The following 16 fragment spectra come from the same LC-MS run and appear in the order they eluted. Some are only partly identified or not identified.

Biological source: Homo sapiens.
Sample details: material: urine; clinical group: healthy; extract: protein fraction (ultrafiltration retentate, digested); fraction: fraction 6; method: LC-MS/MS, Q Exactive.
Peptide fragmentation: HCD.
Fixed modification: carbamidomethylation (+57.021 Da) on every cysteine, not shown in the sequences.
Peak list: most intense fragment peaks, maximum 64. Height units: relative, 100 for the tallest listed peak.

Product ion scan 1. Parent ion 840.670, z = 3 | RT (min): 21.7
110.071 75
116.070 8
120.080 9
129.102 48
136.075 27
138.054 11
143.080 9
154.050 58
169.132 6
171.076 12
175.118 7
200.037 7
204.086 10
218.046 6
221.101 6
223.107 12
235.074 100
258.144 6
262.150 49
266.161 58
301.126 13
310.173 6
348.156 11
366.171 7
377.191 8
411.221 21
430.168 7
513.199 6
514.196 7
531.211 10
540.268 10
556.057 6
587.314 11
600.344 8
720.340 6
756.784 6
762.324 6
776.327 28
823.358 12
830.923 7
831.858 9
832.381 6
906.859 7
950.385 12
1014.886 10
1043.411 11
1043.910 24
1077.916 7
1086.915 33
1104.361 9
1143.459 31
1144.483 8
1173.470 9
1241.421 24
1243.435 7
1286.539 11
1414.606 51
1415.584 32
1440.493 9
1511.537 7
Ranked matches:
- SM[Oxidation]LSGESSTLAAQHCCYDEDSR (90%)
Ion assignments: 110.071 immonium H; 136.075 immonium Y; 143.080 AA internal; 171.076 b2-CH4SO; 175.118 y1; 235.074 b2; 258.144 LSG internal; 262.150 y2; 348.156 b3; 906.859 y15++; 950.385 b17++; 1014.886 y17++; 1043.411 y18++; 1043.910 y18++ isotope; 1077.916 y19-H2O++; 1086.915 y19++; 1104.361 y8; 1143.459 y20++; 1173.470 b21++; 1241.421 y9; 1440.493 y11; 1511.537 y12

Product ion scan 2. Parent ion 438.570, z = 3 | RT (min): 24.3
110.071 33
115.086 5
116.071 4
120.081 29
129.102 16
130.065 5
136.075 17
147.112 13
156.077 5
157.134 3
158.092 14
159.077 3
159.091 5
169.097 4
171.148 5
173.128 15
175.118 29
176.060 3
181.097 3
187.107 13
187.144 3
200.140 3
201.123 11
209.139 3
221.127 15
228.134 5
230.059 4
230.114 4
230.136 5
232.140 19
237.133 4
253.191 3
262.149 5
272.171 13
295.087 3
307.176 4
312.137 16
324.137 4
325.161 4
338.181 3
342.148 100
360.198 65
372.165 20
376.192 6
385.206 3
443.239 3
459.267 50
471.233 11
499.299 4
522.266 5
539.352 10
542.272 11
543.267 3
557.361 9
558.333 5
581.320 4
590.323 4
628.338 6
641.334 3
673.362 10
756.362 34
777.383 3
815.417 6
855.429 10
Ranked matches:
- FSHVAVDVVQGR (99%)
Ion assignments: 110.071 immonium H; 120.081 immonium F; 158.092 y1-NH3; 175.118 y1; 200.140 VQ-CO internal; 209.139 HV-CO internal; 228.134 VQ internal; 230.136 y4++; 232.140 y2; 237.133 HV internal; 360.198 y3; 372.165 b3; 385.206 VAVD internal; 443.239 a4; 459.267 y4; 471.233 b4; 542.272 b5; 558.333 y5; 641.334 b6; 673.362 y6; 756.362 b7; 855.429 b8

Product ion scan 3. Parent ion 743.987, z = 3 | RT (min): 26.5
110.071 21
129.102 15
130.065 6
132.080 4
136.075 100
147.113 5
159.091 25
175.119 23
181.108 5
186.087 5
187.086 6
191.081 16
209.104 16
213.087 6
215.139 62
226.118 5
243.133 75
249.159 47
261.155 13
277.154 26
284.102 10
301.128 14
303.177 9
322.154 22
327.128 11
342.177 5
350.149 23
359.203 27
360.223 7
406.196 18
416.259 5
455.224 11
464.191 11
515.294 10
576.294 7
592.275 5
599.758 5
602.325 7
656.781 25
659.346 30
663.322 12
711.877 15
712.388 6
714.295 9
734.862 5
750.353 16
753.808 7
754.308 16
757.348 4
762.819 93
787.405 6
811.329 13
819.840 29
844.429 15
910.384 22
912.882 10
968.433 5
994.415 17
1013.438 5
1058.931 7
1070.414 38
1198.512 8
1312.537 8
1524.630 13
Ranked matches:
- LEYWNPDNKCCSSCLQR (99%)
Ion assignments: 136.075 immonium Y; 159.091 immonium W; 175.119 y1; 213.087 PD internal; 215.139 a2; 243.133 b2; 301.128 WN internal; 303.177 y2; 322.154 YW-CO internal; 327.128 NPD internal; 350.149 YW internal; 406.196 b3; 416.259 y3; 455.224 PDNK internal; 464.191 YWN internal; 576.294 y4; 592.275 b4; 599.758 y9++; 656.781 y10++; 663.322 y5; 714.295 y11++; 750.353 y6; 753.808 y12-H2O++; 754.308 y12-NH3++; 762.819 y12++; 811.329 y13-NH3++; 819.840 y13++; 910.384 y7; 912.882 y14++; 994.415 y15++; 1058.931 y16++; 1070.414 y8; 1198.512 y9; 1524.630 y12

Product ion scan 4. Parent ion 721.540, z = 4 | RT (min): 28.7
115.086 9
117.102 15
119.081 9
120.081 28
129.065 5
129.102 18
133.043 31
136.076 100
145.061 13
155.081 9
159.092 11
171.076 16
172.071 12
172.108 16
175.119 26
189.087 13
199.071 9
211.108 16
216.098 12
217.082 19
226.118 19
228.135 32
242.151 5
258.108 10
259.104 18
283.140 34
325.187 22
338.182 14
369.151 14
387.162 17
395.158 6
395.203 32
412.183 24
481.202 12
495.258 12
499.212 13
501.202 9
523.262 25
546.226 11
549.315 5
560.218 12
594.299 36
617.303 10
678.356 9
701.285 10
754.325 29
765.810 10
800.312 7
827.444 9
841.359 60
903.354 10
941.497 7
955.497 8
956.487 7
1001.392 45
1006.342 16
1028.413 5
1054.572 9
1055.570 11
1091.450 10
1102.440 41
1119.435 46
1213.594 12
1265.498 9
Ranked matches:
- TDGCQHFCLPGQESYTCSCAQGYR picked at isotope +1 (90%)
Ion assignments: 120.081 immonium F; 133.043 immonium C(cam); 136.076 immonium Y; 155.081 PG internal; 175.119 y1; 189.087 a2; 199.071 b2-H2O; 217.082 b2; 258.108 QE internal; 283.140 PGQ internal; 338.182 y2; 369.151 y6-NH3++; 395.203 y3; 412.183 y7-H2O++; 499.212 PGQES internal; 501.202 y8++; 523.262 y4; 560.218 b9++; 594.299 y5; 701.285 b12++; 754.325 y6; 765.810 b13++; 800.312 b14-H2O++; 841.359 y7; 1001.392 y8; 1006.342 b8; 1102.440 y9; 1119.435 b9; 1265.498 y10

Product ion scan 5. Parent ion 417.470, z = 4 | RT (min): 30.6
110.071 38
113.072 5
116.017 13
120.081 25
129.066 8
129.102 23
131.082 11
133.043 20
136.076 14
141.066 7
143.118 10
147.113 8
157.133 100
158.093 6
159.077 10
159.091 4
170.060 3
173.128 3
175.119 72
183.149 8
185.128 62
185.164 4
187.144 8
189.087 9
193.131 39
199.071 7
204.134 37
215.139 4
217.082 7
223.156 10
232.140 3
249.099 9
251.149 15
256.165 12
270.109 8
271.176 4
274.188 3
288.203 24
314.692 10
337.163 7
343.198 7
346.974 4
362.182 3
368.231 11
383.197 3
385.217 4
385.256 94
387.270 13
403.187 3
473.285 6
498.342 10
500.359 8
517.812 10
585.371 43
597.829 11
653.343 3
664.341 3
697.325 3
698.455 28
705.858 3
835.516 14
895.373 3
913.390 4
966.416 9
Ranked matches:
- ALASECAQHLSLPLR picked at isotope +1 (75%)
- ALASECAQ[Deamidated]HLSLPLR (10%)
Ion assignments for the leading candidate: 110.071 immonium H; 131.082 AS-CO internal; 133.043 immonium C(cam); 141.066 AS-H2O internal; 157.133 a2; 158.093 y1-NH3; 159.077 AS internal; 175.119 y1; 185.128 b2; 189.087 SE-CO internal; 193.131 y3++; 199.071 SE-H2O internal; 217.082 SE internal; 223.156 HL-CO internal; 251.149 HL internal; 256.165 b3; 271.176 y2-NH3; 288.203 y2; 337.163 AQH internal; 343.198 b4; 368.231 y3-NH3; 385.256 y3; 473.285 y8-H2O++; 498.342 y4; 517.812 y9++; 585.371 y5; 597.829 y10++; 653.343 y11-H2O++; 698.455 y6; 705.858 y12++; 835.516 y7

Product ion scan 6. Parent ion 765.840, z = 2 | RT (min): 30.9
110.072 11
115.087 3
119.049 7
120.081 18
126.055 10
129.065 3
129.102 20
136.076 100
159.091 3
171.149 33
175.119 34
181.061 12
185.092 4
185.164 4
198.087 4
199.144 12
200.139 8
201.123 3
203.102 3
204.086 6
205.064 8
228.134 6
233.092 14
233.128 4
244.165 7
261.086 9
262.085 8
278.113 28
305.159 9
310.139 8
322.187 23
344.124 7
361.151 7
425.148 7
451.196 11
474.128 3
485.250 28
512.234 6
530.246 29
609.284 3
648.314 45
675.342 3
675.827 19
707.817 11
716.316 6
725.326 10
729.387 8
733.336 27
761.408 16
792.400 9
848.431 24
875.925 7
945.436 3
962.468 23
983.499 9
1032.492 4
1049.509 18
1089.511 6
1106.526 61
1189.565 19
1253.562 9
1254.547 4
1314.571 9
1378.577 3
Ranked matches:
- YNM[Oxidation]GSNSIYYFR (99%)
Ion assignments: 120.081 immonium F; 136.076 immonium Y; 175.119 y1; 201.123 SI internal; 205.064 M[Oxidation]G internal; 261.086 b2-NH3; 262.085 NM[Oxidation] internal; 278.113 b2; 305.159 y2-NH3; 322.187 y2; 361.151 b3-CH4SO; 425.148 b3; 485.250 y3; 648.314 y4; 848.431 y6; 962.468 y7; 1049.509 y8; 1106.526 y9; 1189.565 y10-CH4SO; 1253.562 y10

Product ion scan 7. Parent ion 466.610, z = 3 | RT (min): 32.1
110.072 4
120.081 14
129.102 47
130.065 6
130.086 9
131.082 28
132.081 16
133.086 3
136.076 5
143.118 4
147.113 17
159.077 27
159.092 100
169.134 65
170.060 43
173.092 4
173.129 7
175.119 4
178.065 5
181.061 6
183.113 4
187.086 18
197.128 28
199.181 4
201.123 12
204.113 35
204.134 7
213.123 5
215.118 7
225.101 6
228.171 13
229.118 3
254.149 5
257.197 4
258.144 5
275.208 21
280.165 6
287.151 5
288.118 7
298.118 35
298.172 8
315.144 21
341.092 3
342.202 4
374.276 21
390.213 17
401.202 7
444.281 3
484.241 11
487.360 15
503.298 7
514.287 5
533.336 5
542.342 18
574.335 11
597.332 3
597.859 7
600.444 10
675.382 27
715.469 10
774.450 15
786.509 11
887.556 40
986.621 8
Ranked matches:
- WQPVTADLIVKK (99%)
Ion assignments: 129.102 y1-H2O; 130.086 y1-NH3; 147.113 y1; 159.092 immonium W; 257.197 y2-H2O; 275.208 y2; 287.151 a2; 288.118 TAD internal; 298.118 b2-NH3; 315.144 b2; 342.202 DLI internal; 374.276 y3; 401.202 TADL internal; 444.281 y8++; 484.241 PVTAD internal; 487.360 y4; 533.336 y10-H2O++; 542.342 y10++; 597.859 y11-NH3++; 600.444 y5; 715.469 y6; 786.509 y7; 887.556 y8; 986.621 y9

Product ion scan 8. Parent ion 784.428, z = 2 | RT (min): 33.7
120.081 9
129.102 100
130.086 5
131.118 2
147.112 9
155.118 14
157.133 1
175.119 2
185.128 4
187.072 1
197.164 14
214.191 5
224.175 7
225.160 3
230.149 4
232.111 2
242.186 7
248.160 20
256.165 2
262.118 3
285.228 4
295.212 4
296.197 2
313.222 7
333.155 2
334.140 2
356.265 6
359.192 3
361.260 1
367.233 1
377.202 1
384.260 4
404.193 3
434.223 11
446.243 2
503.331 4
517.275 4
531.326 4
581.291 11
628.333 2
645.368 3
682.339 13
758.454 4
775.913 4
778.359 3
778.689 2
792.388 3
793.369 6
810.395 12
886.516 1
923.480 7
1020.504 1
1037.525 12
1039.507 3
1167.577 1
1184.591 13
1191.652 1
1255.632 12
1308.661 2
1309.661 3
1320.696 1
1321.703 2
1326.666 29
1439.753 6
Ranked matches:
- KIAAFNIQTFGETK (99%)
Ion assignments: 120.081 immonium F; 129.102 y1-H2O; 130.086 y1-NH3; 147.112 y1; 157.133 IA-CO internal; 185.128 IA internal; 187.072 GE internal; 214.191 a2; 224.175 b2-H2O; 225.160 b2-NH3; 230.149 y2-H2O; 242.186 b2; 248.160 y2; 256.165 IAA internal; 262.118 FN internal; 285.228 a3; 295.212 b3-H2O; 296.197 b3-NH3; 313.222 b3; 333.155 AFN internal; 334.140 FGE internal; 356.265 a4; 359.192 y3-H2O; 367.233 b4-NH3; 377.202 y3; 384.260 b4; 404.193 AAFN internal; 434.223 y4; 503.331 a5; 531.326 b5; 581.291 y5; 645.368 b6; 682.339 y6; 758.454 b7; 775.913 parent-NH3++; 792.388 y7-H2O; 793.369 y7-NH3; 810.395 y7; 886.516 b8; 923.480 y8; 1020.504 y9-NH3; 1037.525 y9; 1184.591 y10; 1191.652 b11; 1255.632 y11; 1308.661 y12-H2O; 1309.661 y12-H2O isotope; 1320.696 b12; 1321.703 b12 isotope; 1326.666 y12; 1439.753 y13

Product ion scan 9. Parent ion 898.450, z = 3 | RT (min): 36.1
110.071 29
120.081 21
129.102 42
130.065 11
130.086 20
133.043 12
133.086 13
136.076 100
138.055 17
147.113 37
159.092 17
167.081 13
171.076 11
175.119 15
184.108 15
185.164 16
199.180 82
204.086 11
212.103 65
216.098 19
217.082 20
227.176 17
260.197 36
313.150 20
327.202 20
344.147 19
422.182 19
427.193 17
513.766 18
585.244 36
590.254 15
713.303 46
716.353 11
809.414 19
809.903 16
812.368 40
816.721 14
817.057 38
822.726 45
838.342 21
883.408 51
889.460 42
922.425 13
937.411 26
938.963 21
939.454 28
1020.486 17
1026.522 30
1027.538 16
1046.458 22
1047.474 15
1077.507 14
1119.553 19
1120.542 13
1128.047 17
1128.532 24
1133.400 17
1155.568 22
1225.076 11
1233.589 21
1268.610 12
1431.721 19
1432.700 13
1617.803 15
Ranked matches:
- LIPNTNYCVSVYLEHSDEQAVIK picked at isotope +1 (90%)
Ion assignments: 110.071 immonium H; 129.102 y1-H2O; 130.086 y1-NH3; 133.043 immonium C(cam); 136.076 immonium Y; 147.113 y1; 199.180 a2; 227.176 b2; 260.197 y2; 313.150 PNT internal; 427.193 PNTN internal; 513.766 y9++; 590.254 PNTNY internal; 716.353 y12++; 809.414 y14++; 822.726 y21+++; 889.460 y8; 938.963 y16++; 1020.486 y17++; 1026.522 y9; 1077.507 y18++; 1128.047 y19++; 1155.568 y10; 1225.076 y21-NH3++; 1233.589 y21++; 1431.721 y12; 1617.803 y14

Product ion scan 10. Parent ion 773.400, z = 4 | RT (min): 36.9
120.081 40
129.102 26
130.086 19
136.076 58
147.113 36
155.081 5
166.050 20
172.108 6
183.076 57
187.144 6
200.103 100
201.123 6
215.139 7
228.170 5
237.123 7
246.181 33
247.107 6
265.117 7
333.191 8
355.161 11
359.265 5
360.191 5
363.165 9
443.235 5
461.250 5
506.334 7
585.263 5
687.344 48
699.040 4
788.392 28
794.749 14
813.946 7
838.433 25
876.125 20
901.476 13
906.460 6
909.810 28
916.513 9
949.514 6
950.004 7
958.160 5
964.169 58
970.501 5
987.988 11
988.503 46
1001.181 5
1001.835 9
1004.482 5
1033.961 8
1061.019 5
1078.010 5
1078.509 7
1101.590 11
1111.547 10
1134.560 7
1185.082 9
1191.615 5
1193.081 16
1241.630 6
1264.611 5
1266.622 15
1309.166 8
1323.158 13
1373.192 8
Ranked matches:
- AQYTLMAQAVDRDTNRPLEPPSEFIVK picked at isotope +1 (90%)
Ion assignments: 120.081 immonium F; 129.102 y1-H2O; 130.086 y1-NH3; 136.076 immonium Y; 147.113 y1; 172.108 a2; 183.076 b2-NH3; 187.144 TL-CO internal; 200.103 b2; 215.139 TL internal; 228.170 y2-H2O; 237.123 YT-CO internal; 246.181 y2; 247.107 YT-H2O internal; 265.117 YT internal; 359.265 y3; 363.165 b3; 506.334 y4; 794.749 y21+++; 813.946 y14++; 838.433 y22+++; 876.125 y23+++; 909.810 y24+++; 916.513 y8; 949.514 y16++; 964.169 y25+++; 1191.615 y21++

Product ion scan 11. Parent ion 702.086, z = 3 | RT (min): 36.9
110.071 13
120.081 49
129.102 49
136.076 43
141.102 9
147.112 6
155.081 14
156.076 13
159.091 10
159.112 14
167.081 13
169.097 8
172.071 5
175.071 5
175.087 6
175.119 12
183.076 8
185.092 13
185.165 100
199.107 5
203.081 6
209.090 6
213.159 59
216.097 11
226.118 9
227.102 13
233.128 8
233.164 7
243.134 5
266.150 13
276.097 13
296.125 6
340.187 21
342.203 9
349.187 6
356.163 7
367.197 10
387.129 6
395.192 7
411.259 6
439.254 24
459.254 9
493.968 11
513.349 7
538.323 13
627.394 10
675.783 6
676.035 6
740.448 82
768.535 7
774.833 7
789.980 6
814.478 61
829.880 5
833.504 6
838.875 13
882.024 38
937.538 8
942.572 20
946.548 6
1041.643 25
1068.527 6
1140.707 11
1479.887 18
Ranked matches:
- VIEPSVPELVVKPGATVTLR (99%)
Ion assignments: 155.081 PG internal; 167.081 PS-H2O internal; 175.119 y1; 185.092 PS internal; 185.165 a2; 199.107 EP-CO internal; 209.090 EP-H2O internal; 213.159 b2; 226.118 PGA internal; 227.102 EP internal; 243.134 IE internal; 340.187 IEP internal; 342.203 b3; 411.259 a4; 439.254 b4; 538.323 PELVV internal; 627.394 y12++; 740.448 y14++; 789.980 y15++; 814.478 y8; 833.504 y16++; 882.024 y17++; 937.538 y18-H2O++; 942.572 y9; 946.548 y18++; 1041.643 y10; 1140.707 y11; 1479.887 y14

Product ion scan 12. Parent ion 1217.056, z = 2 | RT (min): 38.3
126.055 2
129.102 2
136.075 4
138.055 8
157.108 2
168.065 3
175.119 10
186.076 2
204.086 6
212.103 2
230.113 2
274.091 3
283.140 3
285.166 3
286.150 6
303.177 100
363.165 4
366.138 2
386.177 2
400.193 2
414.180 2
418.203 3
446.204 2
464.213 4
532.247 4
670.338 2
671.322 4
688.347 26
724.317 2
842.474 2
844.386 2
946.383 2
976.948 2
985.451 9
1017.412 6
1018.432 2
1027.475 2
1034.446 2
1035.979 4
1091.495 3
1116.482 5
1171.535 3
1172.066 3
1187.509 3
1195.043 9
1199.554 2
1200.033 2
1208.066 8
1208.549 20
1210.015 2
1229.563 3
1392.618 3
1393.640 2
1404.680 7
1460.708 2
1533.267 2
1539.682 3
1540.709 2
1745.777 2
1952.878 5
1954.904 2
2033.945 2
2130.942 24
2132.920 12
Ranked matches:
- YAQTPANMFYIVACDNRDQR (90%)
Ion assignments: 136.075 immonium Y; 157.108 y1-H2O; 175.119 y1; 212.103 QT-H2O internal; 230.113 QT internal; 283.140 PAN internal; 285.166 y2-H2O; 286.150 y2-NH3; 303.177 y2; 363.165 b3; 386.177 DNR internal; 400.193 y3-H2O; 414.180 PANM internal; 418.203 y3; 446.204 b4-H2O; 464.213 b4; 670.338 y5-H2O; 671.322 y5-NH3; 688.347 y5; 844.386 y13++; 946.383 y7-NH3; 985.451 y16++; 1017.412 y8-NH3; 1034.446 y8; 1035.979 y17++; 1091.495 y18-NH3++; 1116.482 y9-NH3; 1187.509 b10; 1208.549 parent-NH3++; 1229.563 y10-NH3; 1392.618 y11-NH3; 1745.777 b15; 1952.878 y16-NH3; 2130.942 b18

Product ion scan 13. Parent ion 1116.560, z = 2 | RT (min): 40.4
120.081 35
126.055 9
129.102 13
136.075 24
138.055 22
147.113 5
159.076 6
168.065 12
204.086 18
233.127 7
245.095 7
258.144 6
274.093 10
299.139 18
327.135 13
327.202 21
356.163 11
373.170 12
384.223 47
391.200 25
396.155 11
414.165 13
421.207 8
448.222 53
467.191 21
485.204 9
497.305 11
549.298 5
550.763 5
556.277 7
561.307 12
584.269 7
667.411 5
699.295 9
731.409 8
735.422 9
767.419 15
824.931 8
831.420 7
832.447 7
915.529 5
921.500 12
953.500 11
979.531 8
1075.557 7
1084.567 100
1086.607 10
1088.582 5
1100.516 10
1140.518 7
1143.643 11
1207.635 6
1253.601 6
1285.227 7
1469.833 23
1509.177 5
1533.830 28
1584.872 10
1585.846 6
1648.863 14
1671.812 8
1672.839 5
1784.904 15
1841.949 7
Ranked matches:
- YYSAVDPTKDIFTGLIGPM[Oxidation]K (90%)
Ion assignments: 120.081 immonium F; 129.102 y1-H2O; 136.075 immonium Y; 147.113 y1; 159.076 SA internal; 245.095 PM[Oxidation] internal; 258.144 SAV internal; 299.139 a2; 327.135 b2; 327.202 y3-CH4SO; 373.170 SAVD internal; 384.223 y4-CH4SO; 391.200 y3; 396.155 b3-H2O; 414.165 b3; 421.207 YSAV internal; 448.222 y4; 467.191 b4-H2O; 485.204 b4; 497.305 y5-CH4SO; 556.277 a5; 561.307 y5; 584.269 b5; 667.411 y7-CH4SO; 699.295 b6; 731.409 y7; 735.422 y14-CH4SO++; 767.419 y14++; 824.931 y15++; 915.529 y9-CH4SO; 921.500 y18-CH4SO++; 953.500 y18++; 979.531 y9; 1084.567 parent-CH4SO++; 1140.518 b10; 1143.643 y11-CH4SO; 1207.635 y11; 1253.601 b11; 1469.833 y14-CH4SO; 1533.830 y14; 1648.863 y15; 1671.812 b15; 1784.904 b16

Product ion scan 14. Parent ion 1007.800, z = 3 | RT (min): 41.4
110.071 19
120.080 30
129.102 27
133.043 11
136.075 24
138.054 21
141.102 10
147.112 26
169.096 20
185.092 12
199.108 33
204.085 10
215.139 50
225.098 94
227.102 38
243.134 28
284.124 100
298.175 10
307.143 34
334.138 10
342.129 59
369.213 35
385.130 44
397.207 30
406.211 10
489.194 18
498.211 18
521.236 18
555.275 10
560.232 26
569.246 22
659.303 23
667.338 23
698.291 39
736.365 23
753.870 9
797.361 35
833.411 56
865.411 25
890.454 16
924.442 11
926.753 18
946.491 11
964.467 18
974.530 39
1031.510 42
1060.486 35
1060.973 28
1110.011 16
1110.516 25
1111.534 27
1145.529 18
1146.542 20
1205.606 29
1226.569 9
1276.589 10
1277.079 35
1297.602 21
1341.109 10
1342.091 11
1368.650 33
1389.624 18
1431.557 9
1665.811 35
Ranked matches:
- [Acetyl]-AEVENDEMPADLPSLAADFVESKDVCK (99%)
Ion assignments: 120.080 immonium F; 129.102 y1-H2O; 133.043 immonium C(cam); 147.112 y1; 284.124 PAD internal; 298.175 LPS internal; 307.143 y2; 334.138 ADF internal; 369.213 PSLA internal; 397.207 PADL internal; 406.211 y3; 521.236 y4; 555.275 PSLAAD internal; 736.365 y6; 833.411 y15++; 865.411 y7; 964.467 y8; 1031.510 y19++; 1111.534 y9; 1226.569 y10; 1297.602 y11; 1368.650 y12; 1665.811 y15

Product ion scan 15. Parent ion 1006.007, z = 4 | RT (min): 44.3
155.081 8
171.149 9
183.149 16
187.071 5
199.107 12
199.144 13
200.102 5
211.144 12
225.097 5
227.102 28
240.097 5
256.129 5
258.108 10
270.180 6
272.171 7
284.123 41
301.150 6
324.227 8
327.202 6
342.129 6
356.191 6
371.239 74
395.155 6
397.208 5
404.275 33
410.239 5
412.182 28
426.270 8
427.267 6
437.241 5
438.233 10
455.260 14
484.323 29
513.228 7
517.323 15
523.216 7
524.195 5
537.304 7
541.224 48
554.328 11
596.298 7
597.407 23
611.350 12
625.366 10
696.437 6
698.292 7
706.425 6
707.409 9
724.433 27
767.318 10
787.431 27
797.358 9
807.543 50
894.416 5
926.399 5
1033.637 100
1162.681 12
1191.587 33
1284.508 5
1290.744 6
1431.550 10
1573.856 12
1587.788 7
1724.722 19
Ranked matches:
- VVAQGVGIPEDSIFTM[Oxidation]ADRGECVPGEQEPEPILIPRV (90%)
Ion assignments: 155.081 PG internal; 171.149 a2; 183.149 IP-CO internal; 187.071 AD internal; 199.107 PE-CO internal; 199.144 b2; 200.102 AQ internal; 211.144 IP internal; 227.102 PE internal; 240.097 EQ-H2O internal; 258.108 EQ internal; 270.180 b3; 284.123 PGE internal; 324.227 PIL internal; 327.202 GVGI internal; 342.129 PED internal; 356.191 VAQG internal; 371.239 y3; 397.208 GIPE internal; 404.275 y7++; 412.182 PGEQ internal; 427.267 a5; 437.241 PEPI internal; 438.233 b5-NH3; 455.260 b5; 484.323 y4; 517.323 y9++; 537.304 b6-NH3; 541.224 PGEQE internal; 554.328 b6; 597.407 y5; 611.350 b7; 696.437 a8; 706.425 b8-H2O; 707.409 b8-NH3; 724.433 b8; 787.431 y14++; 807.543 y7; 1033.637 y9; 1162.681 y10; 1290.744 y11; 1573.856 y14

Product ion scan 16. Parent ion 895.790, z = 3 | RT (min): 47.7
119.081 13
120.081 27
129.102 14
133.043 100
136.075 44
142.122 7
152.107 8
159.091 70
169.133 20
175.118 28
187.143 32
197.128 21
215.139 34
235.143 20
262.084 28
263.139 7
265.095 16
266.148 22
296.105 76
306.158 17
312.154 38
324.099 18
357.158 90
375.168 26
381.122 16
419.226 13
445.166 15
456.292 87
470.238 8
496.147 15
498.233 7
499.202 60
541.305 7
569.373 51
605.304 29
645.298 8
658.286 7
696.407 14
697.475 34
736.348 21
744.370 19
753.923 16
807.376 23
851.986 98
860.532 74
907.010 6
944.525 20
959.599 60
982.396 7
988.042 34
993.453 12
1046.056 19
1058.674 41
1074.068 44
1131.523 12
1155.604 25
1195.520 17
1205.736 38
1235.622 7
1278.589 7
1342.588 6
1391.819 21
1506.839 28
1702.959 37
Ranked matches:
- LTCYGDSGQPVDWFVVYKLPALR picked at isotope +1 (90%)
Ion assignments: 120.081 immonium F; 133.043 immonium C(cam); 136.075 immonium Y; 159.091 immonium W; 175.118 y1; 187.143 a2; 197.128 b2-H2O; 215.139 b2; 262.084 TC internal; 296.105 CY-CO internal; 312.154 PVD internal; 324.099 CY internal; 357.158 b3-H2O; 375.168 b3; 381.122 CYG internal; 456.292 y4; 496.147 CYGD internal; 498.233 PVDW internal; 569.373 y5; 645.298 PVDWF internal; 696.407 y11++; 697.475 y6; 744.370 PVDWFV internal; 753.923 y12++; 851.986 y14++; 860.532 y7; 907.010 y15-H2O++; 944.525 y16++; 959.599 y8; 982.396 b9; 988.042 y17++; 1058.674 y9; 1074.068 y19++; 1155.604 y20++; 1205.736 y10; 1235.622 y21++; 1391.819 y11; 1506.839 y12; 1702.959 y14
Further peaks fit a co-eluting peptide: YVWFSDWAMPSVM[Oxidation]R, charge 2, m/z 895.91; its peaks: 263.139 b2; 605.304 y5; 736.348 y6; 1195.520 y10; 1342.588 y11